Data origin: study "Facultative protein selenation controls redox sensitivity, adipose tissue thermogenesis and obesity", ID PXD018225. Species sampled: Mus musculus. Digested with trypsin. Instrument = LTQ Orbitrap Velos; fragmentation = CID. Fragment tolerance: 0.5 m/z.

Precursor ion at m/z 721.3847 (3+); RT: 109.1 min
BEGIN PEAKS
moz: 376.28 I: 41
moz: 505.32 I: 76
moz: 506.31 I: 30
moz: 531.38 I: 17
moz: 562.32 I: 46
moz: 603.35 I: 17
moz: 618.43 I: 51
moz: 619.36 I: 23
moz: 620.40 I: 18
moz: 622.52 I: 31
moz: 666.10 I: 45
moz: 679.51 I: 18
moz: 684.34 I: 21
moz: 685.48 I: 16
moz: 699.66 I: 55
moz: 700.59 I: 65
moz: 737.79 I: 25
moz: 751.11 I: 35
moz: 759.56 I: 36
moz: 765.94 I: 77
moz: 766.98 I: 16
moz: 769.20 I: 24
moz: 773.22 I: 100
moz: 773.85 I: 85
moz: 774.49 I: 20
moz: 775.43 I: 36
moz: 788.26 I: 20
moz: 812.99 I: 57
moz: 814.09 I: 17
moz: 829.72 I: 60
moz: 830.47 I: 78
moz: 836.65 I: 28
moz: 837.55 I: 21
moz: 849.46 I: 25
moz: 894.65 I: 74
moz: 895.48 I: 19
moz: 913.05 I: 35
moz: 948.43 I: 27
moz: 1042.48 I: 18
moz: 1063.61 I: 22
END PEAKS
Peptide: (+229.16)-HMWPFIC(+125.05)QFIEK(+229.16) [0.90]
Elemental formula: C98[13C]8H154N20[15N]2O22S2
Calculated mass: 2161.1259 Da
Precursor mass error: +3.0 ppm
Explained intensity: 30%
Source protein: Extended synaptotagmin-2 (Esyt2, Q3TZZ7)
Species: Mus musculus
Peak assignments: y(1) = 376.28 | y(2) = 505.32 | y(3) = 618.43 | b(3) = 684.34 | b(8)++ = 699.66 | b(9)++ = 773.22 | b(10)++ = 829.72 | y(2) iso1 = 506.31 | y(3) iso1 = 619.36